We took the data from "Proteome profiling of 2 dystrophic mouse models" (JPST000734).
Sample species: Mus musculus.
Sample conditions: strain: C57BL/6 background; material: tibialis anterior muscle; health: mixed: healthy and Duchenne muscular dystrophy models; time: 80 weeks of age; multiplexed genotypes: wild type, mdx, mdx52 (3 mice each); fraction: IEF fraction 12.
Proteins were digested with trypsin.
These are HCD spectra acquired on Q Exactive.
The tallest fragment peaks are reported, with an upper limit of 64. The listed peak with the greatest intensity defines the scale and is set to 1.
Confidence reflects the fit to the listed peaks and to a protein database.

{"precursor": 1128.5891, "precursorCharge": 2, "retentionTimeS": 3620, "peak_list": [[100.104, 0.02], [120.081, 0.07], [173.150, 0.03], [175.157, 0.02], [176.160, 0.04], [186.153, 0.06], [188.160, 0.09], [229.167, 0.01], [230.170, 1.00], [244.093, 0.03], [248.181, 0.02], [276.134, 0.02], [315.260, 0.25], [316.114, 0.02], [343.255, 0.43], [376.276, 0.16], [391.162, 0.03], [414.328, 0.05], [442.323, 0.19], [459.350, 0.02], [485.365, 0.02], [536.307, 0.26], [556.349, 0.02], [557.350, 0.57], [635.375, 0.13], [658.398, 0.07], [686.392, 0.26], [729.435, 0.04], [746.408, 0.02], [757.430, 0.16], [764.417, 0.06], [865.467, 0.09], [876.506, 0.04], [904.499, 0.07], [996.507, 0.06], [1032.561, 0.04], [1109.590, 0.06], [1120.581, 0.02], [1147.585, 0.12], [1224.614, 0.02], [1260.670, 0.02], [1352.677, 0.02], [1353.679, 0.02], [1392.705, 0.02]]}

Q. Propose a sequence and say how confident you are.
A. [+229.1629]-LVDEAFQDLMTEVC[+57.0215]K[+229.1629]
ID confidence: 0.99
Next best: n/a

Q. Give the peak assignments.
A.
120.081: imm(F)
230.170: intact tag
244.093: internal QD
276.134: internal FQ
315.260: a1
316.114: internal DEA
343.255: b1
376.276: y1
391.162: internal FQD
414.328: a2
442.323: b2
536.307: y2
557.350: b3
635.375: y3
658.398: a4
686.392: b4
729.435: a5
746.408: y4-H2O
757.430: b5
764.417: y4
865.467: y5
876.506: a6
904.499: b6
996.507: y6
1032.561: b7
1109.590: y7
1147.585: b8
1224.614: y8
1260.670: b9
1352.677: y9
1353.679: y9 isotope

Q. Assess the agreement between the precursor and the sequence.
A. Since the calculated m/z is 1128.5864, the error works out to +2.4 ppm.

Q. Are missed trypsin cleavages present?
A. Missed sites: 0.

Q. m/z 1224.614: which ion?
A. The peak at m/z 1224.614 belongs to y8, i.e. the last 8 residues (DLMTEVCK), charge 1+.